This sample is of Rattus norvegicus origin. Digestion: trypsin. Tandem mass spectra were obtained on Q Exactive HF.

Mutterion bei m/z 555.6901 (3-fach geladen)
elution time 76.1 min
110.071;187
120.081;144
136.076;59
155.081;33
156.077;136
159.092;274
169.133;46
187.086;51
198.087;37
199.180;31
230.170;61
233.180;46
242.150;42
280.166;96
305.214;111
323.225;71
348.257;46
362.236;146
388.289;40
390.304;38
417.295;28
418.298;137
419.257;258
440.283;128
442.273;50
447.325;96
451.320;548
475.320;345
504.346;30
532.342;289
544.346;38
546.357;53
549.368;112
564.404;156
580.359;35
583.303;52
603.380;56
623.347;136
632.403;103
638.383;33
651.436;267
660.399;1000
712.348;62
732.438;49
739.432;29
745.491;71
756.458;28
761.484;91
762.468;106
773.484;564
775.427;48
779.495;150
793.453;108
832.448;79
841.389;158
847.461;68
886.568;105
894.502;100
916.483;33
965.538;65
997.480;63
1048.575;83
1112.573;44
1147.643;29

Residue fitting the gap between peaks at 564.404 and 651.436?
The separation is 87.032, consistent with serine (S) at residue mass 87.032.

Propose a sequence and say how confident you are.
1) [TMTpro]-NLQLIQSIK[TMTpro]	0.99

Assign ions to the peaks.
451.320 is y1 | 564.404 is y2 | 651.436 is y3 | 779.495 is y4 | 419.257 is b1 | 532.342 is b2 | 660.399 is b3 | 773.484 is b4 | 886.568 is b5 | 761.484 is y4-H2O | 762.468 is y4-NH3 | 756.458 is b4-NH3 | 504.346 is a2 | 632.403 is a3 | 745.491 is a4 | 242.150 is internal LQ | 305.214 is cleaved tag

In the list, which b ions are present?
b1, b2, b3, b4 and b5.

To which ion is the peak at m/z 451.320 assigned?
The annotation at m/z 451.320 is y1, which stands for the last residue (K), charge 1+.

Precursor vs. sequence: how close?
Error +0.2 ppm vs. calculated m/z 555.6900.